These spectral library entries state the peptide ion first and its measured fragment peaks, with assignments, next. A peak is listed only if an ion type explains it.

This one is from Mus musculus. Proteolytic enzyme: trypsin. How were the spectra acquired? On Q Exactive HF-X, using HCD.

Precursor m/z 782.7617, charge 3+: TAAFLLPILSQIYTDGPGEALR
<173.092, 294> = b2
<175.119, 120> = y1
<183.150, 217> = int LP-28
<191.118, 45> = int AF-28
<211.145, 258> = int LP
<216.098, 133> = int SQ
<219.113, 88> = int AF
<244.130, 308> = b3
<261.160, 62> = int FL
<290.150, 67> = int AAF
<324.229, 214> = int LLP
<329.182, 101> = int LSQ
<332.197, 114> = int AFL
<359.241, 143> = y3
<373.187, 92> = b4-18
<391.198, 150> = b4
<403.234, 58> = int AAFL
<411.261, 58> = int PILS
<476.288, 89> = a5
<486.272, 205> = b5-18
<504.283, 236> = b5
<539.319, 206> = int PILSQ
<545.303, 65> = y5
<599.356, 189> = b6-18
<617.367, 224> = b6
<642.358, 276> = y6
<652.405, 173> = int PILSQI
<699.379, 999> = y7
<714.419, 81> = b7
<814.406, 385> = y8
<827.504, 116> = b8
<915.454, 555> = y9
<1060.505, 95> = y10-18
<1078.518, 783> = y10
<1191.603, 217> = y11
<1319.663, 64> = y12
<1406.693, 130> = y13
<1519.780, 73> = y14
Chance of being right: 99%

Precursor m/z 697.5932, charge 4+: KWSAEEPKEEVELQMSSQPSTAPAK
<216.098, 51> = int SQ
<218.150, 30> = y2
<219.080, 38> = int MS
<242.150, 89> = int LQ
<298.154, 49> = b2-17
<315.203, 369> = y3
<336.190, 142> = y7(2+)
<357.176, 46> = int PSTA
<386.240, 78> = y4
<402.213, 23> = b3
<487.288, 55> = y5
<574.318, 105> = y6
<657.320, 98> = b11(2+)
<671.372, 999> = y7
<721.843, 349> = b12(2+)
<731.335, 271> = b6
<778.384, 155> = b13(2+)
<842.414, 233> = b14(2+)
<886.463, 162> = y9
<907.931, 54> = b15(2+)
<956.475, 56> = b8
<973.492, 189> = y10
<1067.523, 25> = b9-18
<1068.507, 23> = b9-17
<1085.523, 32> = b9
<1104.532, 117> = y11
<1214.564, 26> = b10
<1215.560, 27> = y12-17
<1313.639, 23> = b11
<1442.682, 24> = b12
Chance of being right: 99%

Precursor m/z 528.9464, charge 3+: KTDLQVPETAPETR
<175.119, 672> = y1
<199.108, 300> = int PE-28
<227.103, 488> = int PE
<251.635, 327> = y4(2+)
<276.167, 423> = y2
<328.150, 165> = b3-17
<441.720, 189> = y8-18(2+)
<450.725, 306> = y8(2+)
<502.262, 999> = y4
<573.296, 321> = y5
<586.320, 330> = b5
<674.345, 636> = y6
<685.390, 549> = b6
<785.383, 156> = y7-18
<803.387, 285> = y7
<900.442, 557> = y8
Chance of being right: 99%

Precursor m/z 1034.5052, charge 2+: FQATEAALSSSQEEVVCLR
<175.119, 207> = y1
<200.104, 94> = int QA
<259.109, 103> = b2-17
<276.134, 500> = b2
<347.172, 232> = b3
<373.174, 119> = int ATEA
<391.212, 199> = y3
<430.207, 112> = b4-18
<490.282, 159> = y4
<589.354, 128> = y5
<630.287, 100> = b6-18
<648.299, 96> = b6
<701.324, 107> = b7-18
<718.395, 112> = y6
<832.421, 88> = b8
<847.435, 124> = y7
<975.488, 118> = y8
<1062.525, 271> = y9
<1149.559, 469> = y10
<1236.589, 999> = y11
<1349.674, 602> = y12
<1420.713, 470> = y13
<1491.751, 370> = y14
<1620.791, 163> = y15
<1721.834, 133> = y16
<1792.887, 170> = y17
Chance of being right: 99%